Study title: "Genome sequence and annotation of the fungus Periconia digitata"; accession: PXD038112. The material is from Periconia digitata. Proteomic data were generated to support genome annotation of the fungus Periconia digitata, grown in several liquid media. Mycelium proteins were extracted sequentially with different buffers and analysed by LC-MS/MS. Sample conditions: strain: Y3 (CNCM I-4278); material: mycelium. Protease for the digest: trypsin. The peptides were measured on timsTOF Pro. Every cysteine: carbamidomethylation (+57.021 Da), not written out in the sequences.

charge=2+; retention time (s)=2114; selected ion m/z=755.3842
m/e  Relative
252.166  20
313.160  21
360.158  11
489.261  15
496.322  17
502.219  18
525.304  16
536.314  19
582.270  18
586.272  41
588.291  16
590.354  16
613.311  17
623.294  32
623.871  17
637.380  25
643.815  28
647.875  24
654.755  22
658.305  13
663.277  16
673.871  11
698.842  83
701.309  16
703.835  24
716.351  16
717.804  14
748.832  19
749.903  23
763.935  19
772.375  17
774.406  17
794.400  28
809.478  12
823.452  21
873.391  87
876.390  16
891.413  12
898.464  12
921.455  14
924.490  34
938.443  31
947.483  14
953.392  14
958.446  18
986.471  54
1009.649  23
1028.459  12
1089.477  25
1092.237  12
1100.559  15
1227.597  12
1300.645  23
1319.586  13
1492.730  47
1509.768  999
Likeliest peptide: LPAELITADYFEK
How sure: 90%
Modifications: none; Theoretical neutral mass: 1508.7763 Da; Species: Periconia digitata; Measured neutral mass: 1508.754 Da
Explained peaks:
586.272	y4+
637.380	b6+
698.842	y12++
701.309	y5+
809.478	b8+
873.391	y7+
924.490	b9+
986.471	y8+
1509.768	p+